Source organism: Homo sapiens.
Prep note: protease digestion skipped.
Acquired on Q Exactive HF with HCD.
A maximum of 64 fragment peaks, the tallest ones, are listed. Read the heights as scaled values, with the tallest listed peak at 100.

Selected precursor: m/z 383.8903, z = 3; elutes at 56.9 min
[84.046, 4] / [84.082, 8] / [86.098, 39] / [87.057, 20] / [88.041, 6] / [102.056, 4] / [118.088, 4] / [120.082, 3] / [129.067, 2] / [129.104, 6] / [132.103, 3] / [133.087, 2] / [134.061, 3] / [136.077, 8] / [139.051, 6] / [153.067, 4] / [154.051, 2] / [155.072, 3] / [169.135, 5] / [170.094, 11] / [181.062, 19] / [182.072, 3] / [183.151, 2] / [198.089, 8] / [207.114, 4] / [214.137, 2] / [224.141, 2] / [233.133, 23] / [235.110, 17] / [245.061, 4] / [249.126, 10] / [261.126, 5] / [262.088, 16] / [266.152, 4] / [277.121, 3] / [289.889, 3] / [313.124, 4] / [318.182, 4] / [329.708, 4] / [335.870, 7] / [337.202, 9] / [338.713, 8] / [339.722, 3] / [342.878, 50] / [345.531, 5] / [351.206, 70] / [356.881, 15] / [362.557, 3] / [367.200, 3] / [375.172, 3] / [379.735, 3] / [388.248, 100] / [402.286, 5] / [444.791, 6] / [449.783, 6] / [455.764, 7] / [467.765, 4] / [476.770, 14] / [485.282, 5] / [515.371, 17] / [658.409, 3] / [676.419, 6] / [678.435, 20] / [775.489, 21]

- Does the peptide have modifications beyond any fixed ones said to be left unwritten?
  Yes. Modification list: oxidation on M2.

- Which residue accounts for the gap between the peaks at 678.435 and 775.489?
  The spacing comes out at 97.054. That corresponds to proline (P), residue mass 97.053.

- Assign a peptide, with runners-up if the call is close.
    NM[Oxidation]IPYLRKV, 0.99

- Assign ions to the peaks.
  - 388.248: y(6)(2+)
- 86.098: L/I immonium
- 775.489: y(6)
- 87.057: a(1)
- 678.435: y(5)
- 515.371: y(4)
- 262.088: b(2)
- 198.089: b(2)-CH4SO
- 136.077: Y immonium
- 84.082: K-NH3 immonium
- 444.791: y(7)(2+)
- 402.286: y(3)
- 118.088: y(1)
- 245.061: b(2)-NH3
- 362.557: precursor-CH4SO(3+)
- 339.722: y(5)(2+)
- 379.735: y(6)-NH3(2+)
- 658.409: PYLRK internal
- 375.172: b(3)

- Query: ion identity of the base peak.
  The signal at m/z 388.248 is annotated y(6)(2+): the last 6 residues (PYLRKV), charge 2+.

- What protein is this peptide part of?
  Kinetochore-associated protein 1 (KNTC1, P50748), residues 1990 to 1998.

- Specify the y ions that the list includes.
  y1, y3, y4, y5, y6 and y7.

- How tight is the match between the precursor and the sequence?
  The calculated m/z comes out at 383.8865, for an error of +10.0 ppm.